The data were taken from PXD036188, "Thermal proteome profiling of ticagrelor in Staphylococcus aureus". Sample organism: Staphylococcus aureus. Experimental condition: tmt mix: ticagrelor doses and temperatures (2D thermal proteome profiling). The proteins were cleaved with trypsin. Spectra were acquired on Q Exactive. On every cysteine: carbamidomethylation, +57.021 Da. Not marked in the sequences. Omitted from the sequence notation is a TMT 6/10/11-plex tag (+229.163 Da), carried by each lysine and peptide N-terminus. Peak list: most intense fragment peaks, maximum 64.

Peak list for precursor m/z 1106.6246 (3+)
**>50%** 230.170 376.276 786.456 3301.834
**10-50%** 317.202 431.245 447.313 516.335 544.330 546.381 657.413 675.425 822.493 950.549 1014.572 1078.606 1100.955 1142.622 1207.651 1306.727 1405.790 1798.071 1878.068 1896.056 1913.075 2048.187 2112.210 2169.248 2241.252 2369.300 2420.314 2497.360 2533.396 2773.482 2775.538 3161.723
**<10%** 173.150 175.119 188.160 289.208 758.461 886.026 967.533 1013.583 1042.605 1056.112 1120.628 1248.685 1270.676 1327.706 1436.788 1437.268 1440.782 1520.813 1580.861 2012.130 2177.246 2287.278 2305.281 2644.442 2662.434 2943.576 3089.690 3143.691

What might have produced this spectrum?
SNILELNEQGIKDVVEQQFEVAK (very high, 99%)

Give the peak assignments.
intact tag	230.170
a1	289.208
b1	317.202
y1	376.276
b2	431.245
y2	447.313
a3	516.335
b3	544.330
y3	546.381
b4	657.413
y4	675.425
a5	758.461
b5	786.456
y5	822.493
y6	950.549
b7	1013.583
b15++	1056.112
y7	1078.606
prec-NH3+++	1100.955
b16++	1120.628
b8	1142.622
y8	1207.651
b18++	1248.685
b9	1270.676
y9	1306.727
b10	1327.706
y10	1405.790
b11	1440.782
y11	1520.813
y12	1878.068
b13-NH3	1896.056
b13	1913.075
b14	2012.130
y14	2048.187
y16-H2O	2287.278
y16	2305.281
y19-NH3	2644.442

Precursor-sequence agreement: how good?
The m/z calculates to 1106.6235, so the error is +1.0 ppm.

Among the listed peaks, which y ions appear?
y1, y2, y3, y4, y5, y6, y7, y8, y9, y10, y11, y12, y14 and y16.